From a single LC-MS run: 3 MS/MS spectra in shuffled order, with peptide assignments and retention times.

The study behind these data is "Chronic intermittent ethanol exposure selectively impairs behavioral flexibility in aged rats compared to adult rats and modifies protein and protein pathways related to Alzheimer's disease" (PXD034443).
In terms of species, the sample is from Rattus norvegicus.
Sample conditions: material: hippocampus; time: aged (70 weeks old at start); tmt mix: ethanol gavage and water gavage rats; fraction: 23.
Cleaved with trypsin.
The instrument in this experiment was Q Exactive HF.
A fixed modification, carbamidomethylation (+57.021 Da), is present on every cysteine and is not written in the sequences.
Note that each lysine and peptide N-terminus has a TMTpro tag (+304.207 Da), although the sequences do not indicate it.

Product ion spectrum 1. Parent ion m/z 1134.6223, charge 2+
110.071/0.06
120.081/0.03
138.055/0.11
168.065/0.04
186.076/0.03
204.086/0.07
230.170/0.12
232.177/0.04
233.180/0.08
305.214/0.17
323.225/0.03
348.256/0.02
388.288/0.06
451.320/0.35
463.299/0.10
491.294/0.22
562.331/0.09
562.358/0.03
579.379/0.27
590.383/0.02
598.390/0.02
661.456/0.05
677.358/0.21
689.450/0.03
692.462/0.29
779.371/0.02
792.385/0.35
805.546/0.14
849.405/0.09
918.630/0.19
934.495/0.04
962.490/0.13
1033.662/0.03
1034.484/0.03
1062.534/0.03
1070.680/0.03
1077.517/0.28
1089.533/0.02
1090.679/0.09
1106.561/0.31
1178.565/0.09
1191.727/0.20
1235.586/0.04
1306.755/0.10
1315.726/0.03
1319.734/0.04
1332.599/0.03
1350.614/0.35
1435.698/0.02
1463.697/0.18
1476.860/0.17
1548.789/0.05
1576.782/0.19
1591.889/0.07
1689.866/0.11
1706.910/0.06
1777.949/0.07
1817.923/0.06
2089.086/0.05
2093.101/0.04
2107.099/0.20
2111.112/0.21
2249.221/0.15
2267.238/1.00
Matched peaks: [(451.320, "y1"), (579.379, "y2"), (692.462, "y3"), (805.546, "y4"), (918.630, "y5"), (1033.662, "y6"), (1090.679, "y7"), (1191.727, "y8"), (1306.755, "y9"), (1476.860, "y11"), (1591.889, "y12"), (1706.910, "y13"), (1777.949, "y14"), (491.294, "b1"), (562.331, "b2"), (677.358, "b3"), (792.385, "b4"), (849.405, "b5"), (962.490, "b6"), (1077.517, "b7"), (1178.565, "b8"), (1235.586, "b9"), (1350.614, "b10"), (1463.697, "b11"), (1576.782, "b12"), (1689.866, "b13"), (1817.923, "b14"), (1332.599, "b10-18"), (463.299, "a1"), (934.495, "a6"), (1435.698, "a11"), (1548.789, "a12"), (305.214, "tag ion")]
Match: WADDGLDTGDLLLQK
Estimated confidence: very strong
Close rivals: none close
Eluted at 92.0 min

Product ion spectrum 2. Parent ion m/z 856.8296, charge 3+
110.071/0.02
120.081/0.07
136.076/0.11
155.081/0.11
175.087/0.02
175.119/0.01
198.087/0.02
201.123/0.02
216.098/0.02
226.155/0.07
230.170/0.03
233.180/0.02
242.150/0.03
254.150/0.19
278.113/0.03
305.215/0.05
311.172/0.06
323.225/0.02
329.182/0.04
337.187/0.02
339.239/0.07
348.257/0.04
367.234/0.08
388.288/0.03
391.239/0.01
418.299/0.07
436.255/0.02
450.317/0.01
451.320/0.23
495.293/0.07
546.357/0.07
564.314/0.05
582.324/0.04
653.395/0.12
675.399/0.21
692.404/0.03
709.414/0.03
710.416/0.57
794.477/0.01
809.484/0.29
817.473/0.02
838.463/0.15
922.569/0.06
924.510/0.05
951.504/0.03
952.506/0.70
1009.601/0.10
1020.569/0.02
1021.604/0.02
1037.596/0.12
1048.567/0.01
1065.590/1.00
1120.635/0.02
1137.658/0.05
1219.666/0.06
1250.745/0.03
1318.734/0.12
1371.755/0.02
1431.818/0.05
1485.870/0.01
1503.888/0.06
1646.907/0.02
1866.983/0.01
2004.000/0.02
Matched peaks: [(451.320, "y1"), (653.395, "y2"), (710.416, "y3"), (809.484, "y4"), (922.569, "y5"), (1009.601, "y6"), (1137.658, "y7"), (1250.745, "y8"), (1503.888, "y11"), (418.299, "b1"), (546.357, "b2"), (675.399, "b3"), (838.463, "b4"), (952.506, "b5"), (1065.590, "b6"), (1219.666, "b8"), (1318.734, "b9"), (1431.818, "b10"), (1646.907, "b12"), (692.404, "y3-18"), (1120.635, "y7-17"), (1485.870, "y11-18"), (1048.567, "b6-17"), (924.510, "a5"), (1037.596, "a6"), (155.081, "int. PG"), (198.087, "int. QS-18"), (201.123, "int. SL"), (216.098, "int. QS"), (242.150, "int. IQ"), (254.150, "int. PGV"), (278.113, "int. YN"), (311.172, "int. IQS-18"), (329.182, "int. IQS"), (367.234, "int. IPGV"), (495.293, "int. PGVIQ"), (582.324, "int. PGVIQS"), (136.076, "Imm-Y"), (305.215, "tag ion")]
Match: LQEYNIPGVIQSLVGW[Oxidation]K
Estimated confidence: strong
Close rivals: none close
Eluted at 104.3 min

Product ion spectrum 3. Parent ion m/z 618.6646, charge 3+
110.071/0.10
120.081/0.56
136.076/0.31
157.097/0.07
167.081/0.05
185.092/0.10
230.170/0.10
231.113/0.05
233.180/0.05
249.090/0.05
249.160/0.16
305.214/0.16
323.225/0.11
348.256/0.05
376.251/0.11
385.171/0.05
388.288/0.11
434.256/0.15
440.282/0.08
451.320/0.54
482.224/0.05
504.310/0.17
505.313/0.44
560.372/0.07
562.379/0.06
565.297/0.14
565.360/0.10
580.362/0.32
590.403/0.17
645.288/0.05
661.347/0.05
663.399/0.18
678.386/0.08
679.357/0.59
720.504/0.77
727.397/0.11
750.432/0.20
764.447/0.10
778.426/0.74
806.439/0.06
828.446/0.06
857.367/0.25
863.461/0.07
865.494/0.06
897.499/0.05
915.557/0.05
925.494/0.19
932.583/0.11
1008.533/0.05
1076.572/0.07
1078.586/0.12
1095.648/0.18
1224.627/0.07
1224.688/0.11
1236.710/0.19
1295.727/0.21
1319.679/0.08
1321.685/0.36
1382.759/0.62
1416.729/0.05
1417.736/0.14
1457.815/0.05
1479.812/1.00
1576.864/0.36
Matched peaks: [(451.320, "y1"), (580.362, "y2"), (727.397, "y3"), (828.446, "y4"), (434.256, "b1"), (679.357, "b4"), (778.426, "b5"), (925.494, "b6"), (663.399, "y3-64"), (764.447, "y4-64"), (865.494, "y5-64"), (661.347, "b4-18"), (1008.533, "b7-18"), (750.432, "a5"), (897.499, "a6"), (120.081, "Imm-F"), (305.214, "tag ion")]
Match: ESTGVFTTM[Oxidation]EK
Estimated confidence: very strong
Close rivals: none close
Eluted at 50.2 min